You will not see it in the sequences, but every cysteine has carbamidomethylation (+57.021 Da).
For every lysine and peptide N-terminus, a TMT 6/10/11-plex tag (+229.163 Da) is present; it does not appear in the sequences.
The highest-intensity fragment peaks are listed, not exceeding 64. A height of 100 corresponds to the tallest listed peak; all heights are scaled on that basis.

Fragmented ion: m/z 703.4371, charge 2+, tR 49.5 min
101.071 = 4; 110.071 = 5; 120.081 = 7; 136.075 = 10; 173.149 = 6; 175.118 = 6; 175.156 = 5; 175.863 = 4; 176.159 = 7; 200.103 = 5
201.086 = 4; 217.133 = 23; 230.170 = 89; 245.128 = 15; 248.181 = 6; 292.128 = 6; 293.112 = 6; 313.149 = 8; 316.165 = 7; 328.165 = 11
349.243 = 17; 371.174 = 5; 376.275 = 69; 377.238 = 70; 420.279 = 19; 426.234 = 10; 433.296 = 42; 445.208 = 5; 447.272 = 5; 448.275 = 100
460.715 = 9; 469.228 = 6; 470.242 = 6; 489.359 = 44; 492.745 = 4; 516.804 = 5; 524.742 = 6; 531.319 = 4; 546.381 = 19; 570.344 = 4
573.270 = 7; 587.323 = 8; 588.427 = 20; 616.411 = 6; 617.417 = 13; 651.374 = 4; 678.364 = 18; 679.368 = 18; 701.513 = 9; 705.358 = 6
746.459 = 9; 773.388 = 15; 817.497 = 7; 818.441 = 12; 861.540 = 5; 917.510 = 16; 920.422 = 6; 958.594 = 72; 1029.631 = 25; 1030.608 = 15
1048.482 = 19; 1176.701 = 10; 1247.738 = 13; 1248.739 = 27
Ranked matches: {"FAPCLVLK": "99%"}
Modifications: only the fixed ones; Explained intensity: 57%; Bonds covered: 7 of 7; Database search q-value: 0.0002
Assigned peaks:
y1	376.275
y2	489.359
y3	588.427
y4	701.513
y5	861.540
y6	958.594
y7	1029.631
b1	377.238
b2	448.275
b4	705.358
b5	818.441
b6	917.510
a1	349.243
a2	420.279
internal PCL	371.174
internal PCLV	470.242
imm. F	120.081
whole tag	230.170
Further peaks fit a co-eluting peptide: EIDADM[+15.9949]QPFAEALGK (3+), giving y2 433.296, y3 546.381, b3 587.323, y4 617.417, y5 746.459, b5 773.388, y6 817.497, b6 920.422, b7 1048.482

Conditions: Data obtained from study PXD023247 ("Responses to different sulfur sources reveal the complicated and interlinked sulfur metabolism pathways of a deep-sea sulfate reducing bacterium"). The origin of the sample is Oceanidesulfovibrio marinus. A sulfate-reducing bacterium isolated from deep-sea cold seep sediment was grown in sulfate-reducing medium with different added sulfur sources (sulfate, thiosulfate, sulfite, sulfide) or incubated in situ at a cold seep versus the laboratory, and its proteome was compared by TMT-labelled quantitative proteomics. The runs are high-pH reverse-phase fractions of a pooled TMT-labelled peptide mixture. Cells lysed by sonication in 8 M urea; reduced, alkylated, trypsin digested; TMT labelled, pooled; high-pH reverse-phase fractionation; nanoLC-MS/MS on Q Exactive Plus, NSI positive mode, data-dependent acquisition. The sample: run type: fraction series; strain: CS1; material: cells. Proteolysis was carried out with trypsin. Tandem mass spectra were obtained on Q Exactive Plus by means of HCD fragmentation.